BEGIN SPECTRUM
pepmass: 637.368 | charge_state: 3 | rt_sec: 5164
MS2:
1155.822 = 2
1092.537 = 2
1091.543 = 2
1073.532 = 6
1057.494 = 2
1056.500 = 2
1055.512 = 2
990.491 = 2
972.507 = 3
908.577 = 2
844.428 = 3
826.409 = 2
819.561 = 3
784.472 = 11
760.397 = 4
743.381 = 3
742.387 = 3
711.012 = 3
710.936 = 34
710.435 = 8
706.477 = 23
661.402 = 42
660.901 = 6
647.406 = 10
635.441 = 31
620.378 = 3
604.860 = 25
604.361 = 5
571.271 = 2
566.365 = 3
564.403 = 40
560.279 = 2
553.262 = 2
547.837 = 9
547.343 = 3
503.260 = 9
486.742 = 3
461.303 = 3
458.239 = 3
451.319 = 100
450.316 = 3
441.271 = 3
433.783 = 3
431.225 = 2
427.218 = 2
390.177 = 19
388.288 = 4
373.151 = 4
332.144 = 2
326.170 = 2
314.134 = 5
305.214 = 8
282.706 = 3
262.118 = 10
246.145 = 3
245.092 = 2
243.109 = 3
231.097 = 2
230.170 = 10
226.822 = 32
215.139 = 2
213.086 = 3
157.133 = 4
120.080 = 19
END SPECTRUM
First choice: FNQIGSLTETLAAIK[TMTpro] (prob. 99%)
PTMs: a TMTpro tag on K15
Matched intensity: 54%
Cleavages seen: 11 of 14
Precursor neutral mass: 1909.082 Da
Order taken from the database: F1-N2, S6-L7, T8-E9
Ions assigned: y1 (451.319) | y2 (564.403) | y2 2+ (282.706) | y3 (635.441) | y4 (706.477) | y5 (819.561) | b2 (262.118) | b3 (390.177) | b4 (503.260) | b5 (560.279) | b7 (760.397) | b9 (990.491) | b10 (1091.543) | b2-NH3 (245.092) | b3-NH3 (373.151) | b7-H2O (742.387) | b10-H2O (1073.532) | TE-H2O internal (213.086) | LT internal (215.139) | TE internal (231.097) | NQ internal (243.109) | TET-H2O internal (314.134) | TET internal (332.144) | imm F (120.080) | whole tag (305.214) | b10 M+1 (1092.537)

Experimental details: Proteins were subjected to digestion with trypsin. The instrument used was Orbitrap Fusion Lumos.